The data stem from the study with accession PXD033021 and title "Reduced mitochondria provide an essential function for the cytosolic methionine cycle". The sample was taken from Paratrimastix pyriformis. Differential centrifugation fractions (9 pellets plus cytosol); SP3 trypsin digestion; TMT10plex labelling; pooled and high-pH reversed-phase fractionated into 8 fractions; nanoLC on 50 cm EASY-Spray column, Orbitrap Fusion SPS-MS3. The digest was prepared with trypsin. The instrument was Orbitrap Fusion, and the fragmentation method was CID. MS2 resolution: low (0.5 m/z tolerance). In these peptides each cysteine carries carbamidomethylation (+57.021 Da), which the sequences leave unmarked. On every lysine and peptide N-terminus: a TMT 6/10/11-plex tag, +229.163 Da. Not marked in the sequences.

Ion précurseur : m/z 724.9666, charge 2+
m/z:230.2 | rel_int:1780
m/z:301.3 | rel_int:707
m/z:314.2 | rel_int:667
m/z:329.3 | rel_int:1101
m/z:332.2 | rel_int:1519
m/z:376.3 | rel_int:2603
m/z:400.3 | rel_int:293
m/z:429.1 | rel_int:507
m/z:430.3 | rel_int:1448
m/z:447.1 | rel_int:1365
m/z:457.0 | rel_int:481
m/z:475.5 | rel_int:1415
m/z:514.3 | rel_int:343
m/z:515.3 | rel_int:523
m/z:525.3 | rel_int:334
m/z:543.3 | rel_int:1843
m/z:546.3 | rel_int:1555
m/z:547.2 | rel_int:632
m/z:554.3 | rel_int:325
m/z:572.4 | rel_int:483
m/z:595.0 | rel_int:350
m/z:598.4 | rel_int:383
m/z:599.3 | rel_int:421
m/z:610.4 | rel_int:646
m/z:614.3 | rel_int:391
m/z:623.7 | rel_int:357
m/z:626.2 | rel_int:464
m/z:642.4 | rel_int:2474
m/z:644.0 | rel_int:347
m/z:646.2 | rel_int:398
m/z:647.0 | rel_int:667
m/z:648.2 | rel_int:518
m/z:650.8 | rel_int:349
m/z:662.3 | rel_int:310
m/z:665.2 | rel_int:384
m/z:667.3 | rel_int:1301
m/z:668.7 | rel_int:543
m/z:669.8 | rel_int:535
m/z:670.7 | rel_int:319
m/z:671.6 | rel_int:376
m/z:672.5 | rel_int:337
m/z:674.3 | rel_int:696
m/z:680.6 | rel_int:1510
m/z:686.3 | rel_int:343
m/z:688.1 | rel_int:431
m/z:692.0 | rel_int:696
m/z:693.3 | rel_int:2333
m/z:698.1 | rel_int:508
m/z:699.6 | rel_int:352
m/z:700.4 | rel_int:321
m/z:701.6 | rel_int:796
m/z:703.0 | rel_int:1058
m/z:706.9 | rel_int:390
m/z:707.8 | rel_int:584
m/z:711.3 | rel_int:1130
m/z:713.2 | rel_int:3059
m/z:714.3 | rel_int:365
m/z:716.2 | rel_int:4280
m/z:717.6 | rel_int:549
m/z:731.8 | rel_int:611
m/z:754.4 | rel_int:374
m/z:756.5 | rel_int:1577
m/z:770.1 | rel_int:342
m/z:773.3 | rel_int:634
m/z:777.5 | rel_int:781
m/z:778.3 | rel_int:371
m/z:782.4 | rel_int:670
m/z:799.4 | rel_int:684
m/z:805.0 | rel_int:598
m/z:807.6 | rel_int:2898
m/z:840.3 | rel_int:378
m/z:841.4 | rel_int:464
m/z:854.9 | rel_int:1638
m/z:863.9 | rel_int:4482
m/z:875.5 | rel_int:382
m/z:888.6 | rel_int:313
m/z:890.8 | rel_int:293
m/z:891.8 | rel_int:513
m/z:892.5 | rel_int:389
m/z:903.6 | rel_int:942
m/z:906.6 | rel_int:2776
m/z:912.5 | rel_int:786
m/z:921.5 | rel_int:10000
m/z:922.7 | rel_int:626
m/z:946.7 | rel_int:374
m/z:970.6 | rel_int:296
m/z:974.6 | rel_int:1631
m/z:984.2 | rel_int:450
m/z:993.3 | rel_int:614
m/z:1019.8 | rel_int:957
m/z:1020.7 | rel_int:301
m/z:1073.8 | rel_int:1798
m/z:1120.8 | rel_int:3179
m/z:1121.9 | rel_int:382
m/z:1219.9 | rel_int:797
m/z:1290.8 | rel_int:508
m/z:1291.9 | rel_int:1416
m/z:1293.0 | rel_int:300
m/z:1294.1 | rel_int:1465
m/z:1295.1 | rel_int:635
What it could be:
- VTIVNFAVK (very strong)
Formula: C63[13C]8H119N13[15N]2O16; Monoisotopic mass: 1447.9168 Da; Matched intensity: 38%; Bond coverage: 8 of 8; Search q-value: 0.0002; From protein: Dynein-1-beta heavy chain (PAPYR_7517, A0ABQ8UCW4)
Identified fragments:
301.3 a1
329.3 b1
376.3 y1
430.3 b2
475.5 y2
515.3 a3
525.3 b3-H2O
543.3 b3
546.3 y3
547.2 y3 isotope
642.4 b4
693.3 y4
716.2 parent-H2O++
756.5 b5
807.6 y5
903.6 b6
906.6 y6
974.6 b7
1019.8 y7
1020.7 y7 isotope
1073.8 b8
1120.8 y8
1121.9 y8 isotope